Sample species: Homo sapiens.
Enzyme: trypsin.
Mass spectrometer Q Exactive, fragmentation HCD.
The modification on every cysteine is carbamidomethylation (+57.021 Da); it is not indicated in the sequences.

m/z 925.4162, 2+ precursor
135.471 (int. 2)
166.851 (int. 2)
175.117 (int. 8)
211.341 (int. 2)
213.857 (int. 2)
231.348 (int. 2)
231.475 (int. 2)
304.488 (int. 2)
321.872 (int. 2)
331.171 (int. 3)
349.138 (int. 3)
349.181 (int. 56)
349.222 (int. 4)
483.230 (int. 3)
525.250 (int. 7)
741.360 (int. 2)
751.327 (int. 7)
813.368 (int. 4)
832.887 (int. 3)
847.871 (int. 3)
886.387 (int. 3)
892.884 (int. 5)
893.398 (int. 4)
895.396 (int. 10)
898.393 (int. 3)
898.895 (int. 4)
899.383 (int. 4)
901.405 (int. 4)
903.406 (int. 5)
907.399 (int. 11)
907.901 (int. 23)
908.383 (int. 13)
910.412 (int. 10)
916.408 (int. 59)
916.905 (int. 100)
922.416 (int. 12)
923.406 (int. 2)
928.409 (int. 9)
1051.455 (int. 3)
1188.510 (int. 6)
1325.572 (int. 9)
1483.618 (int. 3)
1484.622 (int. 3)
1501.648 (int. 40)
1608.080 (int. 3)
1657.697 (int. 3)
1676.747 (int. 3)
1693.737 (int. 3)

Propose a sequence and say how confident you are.
HSGSRHHEASTQADSSR
Conf.: 0.99

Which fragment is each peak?
- y1, 175.12
- y3, 349.18
- y9, 922.42
- y10, 1051.46
- y11, 1188.51
- y12, 1325.57
- y15++, 813.37
- b5, 525.25
- b8, 928.41
- b14, 1501.65
- b14++, 751.33
- y3-H2O, 331.17
- y16-H2O++, 847.87
- b14-H2O, 1483.62
- b14-NH3, 1484.62
- b16-H2O, 1657.70
- precursor-H2O++, 916.41
- precursor-NH3++, 916.91

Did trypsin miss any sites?
missed=1; after R5.

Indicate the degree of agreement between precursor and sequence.
Since the calculated m/z is 925.4179, the error works out to -1.8 ppm.

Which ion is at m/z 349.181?
Assignment for m/z 349.181: y3, i.e. the last 3 residues (SSR), charge 1+.